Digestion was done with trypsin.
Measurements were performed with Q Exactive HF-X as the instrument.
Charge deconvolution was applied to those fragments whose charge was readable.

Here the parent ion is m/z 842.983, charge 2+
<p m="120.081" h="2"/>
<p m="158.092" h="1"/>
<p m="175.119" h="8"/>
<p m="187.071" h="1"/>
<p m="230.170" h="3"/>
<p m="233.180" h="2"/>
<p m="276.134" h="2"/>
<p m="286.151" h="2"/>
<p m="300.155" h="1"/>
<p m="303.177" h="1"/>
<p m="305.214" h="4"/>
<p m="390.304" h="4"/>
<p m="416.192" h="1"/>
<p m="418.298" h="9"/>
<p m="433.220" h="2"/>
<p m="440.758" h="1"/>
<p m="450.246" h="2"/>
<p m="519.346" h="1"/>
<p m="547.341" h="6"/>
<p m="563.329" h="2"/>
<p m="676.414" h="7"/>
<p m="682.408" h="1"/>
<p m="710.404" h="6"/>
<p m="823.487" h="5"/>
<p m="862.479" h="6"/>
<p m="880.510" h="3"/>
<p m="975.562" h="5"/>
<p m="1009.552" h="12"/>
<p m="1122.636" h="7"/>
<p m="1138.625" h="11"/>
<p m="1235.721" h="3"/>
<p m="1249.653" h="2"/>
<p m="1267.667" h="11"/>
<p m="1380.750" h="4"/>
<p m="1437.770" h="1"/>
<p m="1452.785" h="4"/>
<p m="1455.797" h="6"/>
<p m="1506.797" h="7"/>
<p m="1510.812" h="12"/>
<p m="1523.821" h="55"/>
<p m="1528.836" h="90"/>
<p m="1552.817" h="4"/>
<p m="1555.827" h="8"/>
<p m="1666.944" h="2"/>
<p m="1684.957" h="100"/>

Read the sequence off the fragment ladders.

Neutral precursor mass: 1683.951 Da, from m/z 842.983 at charge 2+.

y fragments, read from the C-terminus, starting with one water and one proton (19.018):
y1 175.119: +156.101 = R
y2 303.177: +128.058 = Q
y3 450.246: +147.069 = F
y4 563.329: +113.083 = L/I
y5 676.414: +113.085 = L/I
y 862.479: +186.065 = a gap that could be W, or A + D, or E + G
y 975.562: +113.083 = L/I
y 1138.625: +163.063 = Y
y 1267.667: +129.042 = E
Difference between MH+ and the last y ion: 417.29 = L/I with the terminal +304.21

Take a proton (1.007) as the start and read the b series from the N-terminus:
b1 418.298: +417.291 = L/I with the terminal +304.21
b2 547.341: +129.043 = E
b3 710.404: +163.063 = Y
b4 823.487: +113.083 = L/I
b5 880.510: +57.023 = G
b6 1009.552: +129.042 = E
b7 1122.636: +113.084 = L/I
b8 1235.721: +113.085 = L/I
Last b -> MH+ - H2O (whole peptide): 431.23 = a gap (residues unknown)

The peptide comes out as (tmtpro)-LEYLGEIIFQR, calculated mass 1683.952 Da. Telling L from I takes more than these masses.

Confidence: confident
Fragment ions:
120.08 → imm. F
158.09 → y1-NH3
175.12 → y1
286.15 → y2-NH3
300.16 → int LGE
303.18 → y2
305.21 → cleaved tag
390.30 → a1
418.30 → b1
433.22 → y3-NH3
450.25 → y3
519.35 → a2
547.34 → b2
563.33 → y4
676.41 → y5
682.41 → a3
710.40 → b3
823.49 → b4
862.48 → y7
880.51 → b5
975.56 → y8
1009.55 → b6
1122.64 → b7
1138.63 → y9
1235.72 → b8
1249.65 → y10-H2O
1267.67 → y10
1684.96 → parent